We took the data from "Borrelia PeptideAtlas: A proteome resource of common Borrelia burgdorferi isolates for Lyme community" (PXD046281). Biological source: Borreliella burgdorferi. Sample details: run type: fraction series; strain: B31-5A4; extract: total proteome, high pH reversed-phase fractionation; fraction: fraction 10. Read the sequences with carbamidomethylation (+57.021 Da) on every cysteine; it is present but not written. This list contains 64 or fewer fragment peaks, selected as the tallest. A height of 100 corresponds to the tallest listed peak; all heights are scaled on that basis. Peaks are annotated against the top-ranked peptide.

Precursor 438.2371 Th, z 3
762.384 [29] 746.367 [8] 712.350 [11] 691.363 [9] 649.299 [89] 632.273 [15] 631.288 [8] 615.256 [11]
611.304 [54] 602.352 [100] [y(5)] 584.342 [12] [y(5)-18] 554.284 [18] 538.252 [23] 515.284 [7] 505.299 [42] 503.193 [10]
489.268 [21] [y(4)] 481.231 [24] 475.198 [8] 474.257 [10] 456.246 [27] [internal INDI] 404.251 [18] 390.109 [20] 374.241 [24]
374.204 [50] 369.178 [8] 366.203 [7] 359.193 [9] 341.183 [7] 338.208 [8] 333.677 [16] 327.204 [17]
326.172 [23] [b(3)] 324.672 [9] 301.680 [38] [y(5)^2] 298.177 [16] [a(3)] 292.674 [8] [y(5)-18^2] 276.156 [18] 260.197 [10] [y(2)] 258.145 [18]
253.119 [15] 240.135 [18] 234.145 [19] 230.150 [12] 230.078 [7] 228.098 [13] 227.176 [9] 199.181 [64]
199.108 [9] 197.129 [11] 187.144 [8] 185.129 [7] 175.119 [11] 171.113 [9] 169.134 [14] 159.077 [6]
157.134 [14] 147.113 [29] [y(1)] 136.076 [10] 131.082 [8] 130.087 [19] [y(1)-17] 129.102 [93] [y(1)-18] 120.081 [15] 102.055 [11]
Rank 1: LDPPCKINDIK, probability 0.98
Calculated mass: 1311.6857 Da
Share of listed intensity explained: 31%
Backbone bonds with an ion: 5 of 10
Observed mass: 1311.689 Da
Order taken from the database: L1-P3, P4-K6, N8-D9